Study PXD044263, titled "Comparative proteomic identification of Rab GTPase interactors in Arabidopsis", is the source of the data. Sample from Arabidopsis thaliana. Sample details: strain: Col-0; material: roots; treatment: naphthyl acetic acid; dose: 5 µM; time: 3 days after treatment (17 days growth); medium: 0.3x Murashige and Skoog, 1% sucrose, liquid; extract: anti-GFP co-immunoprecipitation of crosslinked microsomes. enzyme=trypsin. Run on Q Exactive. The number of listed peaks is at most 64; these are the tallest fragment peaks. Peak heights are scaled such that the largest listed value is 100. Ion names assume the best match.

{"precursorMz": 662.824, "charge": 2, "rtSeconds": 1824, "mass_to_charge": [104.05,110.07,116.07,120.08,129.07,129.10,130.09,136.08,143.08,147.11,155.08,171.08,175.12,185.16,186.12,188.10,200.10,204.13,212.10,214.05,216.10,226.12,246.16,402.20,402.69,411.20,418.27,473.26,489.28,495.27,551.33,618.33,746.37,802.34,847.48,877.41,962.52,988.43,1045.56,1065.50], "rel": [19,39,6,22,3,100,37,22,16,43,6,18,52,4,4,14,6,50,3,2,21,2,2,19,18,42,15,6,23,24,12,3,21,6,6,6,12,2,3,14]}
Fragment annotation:
  147.11 y1 +K
  204.13 y2 +G
  418.27 y4 +TL
  847.48 y8
  962.52 y9 +D
  216.10 b2 +NT
  129.10 y1-H2O
  130.09 y1-NH3
  186.12 y2-H2O
  1045.56 y10-CH4SO
  188.10 a2
  104.05 imm M
Peptide: NTM(ox)DSVKDTLGK (99%)
Modified residues: oxidation on M3
Explained intensity: 45%
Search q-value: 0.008
Neutral mass: 1323.633 Da
Order not shown by the fragments: N1-T2, S5-D8, T9-L10